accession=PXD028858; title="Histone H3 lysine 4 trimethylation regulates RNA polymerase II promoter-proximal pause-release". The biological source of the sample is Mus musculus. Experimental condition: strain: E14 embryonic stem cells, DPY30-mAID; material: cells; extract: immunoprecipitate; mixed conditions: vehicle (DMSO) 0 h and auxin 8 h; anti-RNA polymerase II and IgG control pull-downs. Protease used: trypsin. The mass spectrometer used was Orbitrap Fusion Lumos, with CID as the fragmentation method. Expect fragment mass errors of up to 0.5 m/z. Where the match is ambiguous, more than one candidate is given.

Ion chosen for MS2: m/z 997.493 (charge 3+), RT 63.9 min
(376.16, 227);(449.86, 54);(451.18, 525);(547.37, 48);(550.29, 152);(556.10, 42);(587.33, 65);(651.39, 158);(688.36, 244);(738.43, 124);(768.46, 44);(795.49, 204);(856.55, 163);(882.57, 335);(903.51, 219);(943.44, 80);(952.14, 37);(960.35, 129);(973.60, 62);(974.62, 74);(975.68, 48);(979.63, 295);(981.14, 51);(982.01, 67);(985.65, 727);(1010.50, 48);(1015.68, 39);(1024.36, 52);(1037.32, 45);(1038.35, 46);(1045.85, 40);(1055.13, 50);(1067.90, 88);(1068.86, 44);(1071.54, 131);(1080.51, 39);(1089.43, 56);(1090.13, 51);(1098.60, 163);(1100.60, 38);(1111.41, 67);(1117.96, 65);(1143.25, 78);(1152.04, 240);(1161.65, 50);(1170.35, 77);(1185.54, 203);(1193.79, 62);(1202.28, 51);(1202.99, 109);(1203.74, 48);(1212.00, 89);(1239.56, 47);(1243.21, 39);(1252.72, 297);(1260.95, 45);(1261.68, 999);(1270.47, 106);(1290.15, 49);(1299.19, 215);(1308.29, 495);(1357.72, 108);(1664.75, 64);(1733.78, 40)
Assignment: (+304.21)-APNTPASGANGDGSM(+31.99)SQTQSGSTVK(+304.21), 0.80; or another sequence or form, 0.20
Ion assignments: b24-H2O²⁺ 1261.68, y1 451.18, y24²⁺ 1308.29, y6 882.57, b4 688.36, y21²⁺ 1152.04, b1 376.16, y15²⁺ 903.51, y24-H2O²⁺ 1299.19, y5 795.49, b10 1185.54, b6 856.55, b20²⁺ 1098.60, y3 651.39, y2 550.29, b9 1071.54, y16²⁺ 960.35, y4 738.43, y22²⁺ 1202.99, b12 1357.72, b24²⁺ 1270.47, b23-H2O²⁺ 1212.00, y19²⁺ 1067.90, b7 943.44, y8 1111.41, b18-H2O²⁺ 982.01, b21-H2O²⁺ 1117.96, b3 587.33, b15 1664.75, b20-H2O²⁺ 1089.43, y18²⁺ 1024.36, b22-H2O²⁺ 1161.65, b19²⁺ 1055.13, y7 1010.50, y9 1239.56, b5-NH3 768.46, b16-H2O 1733.78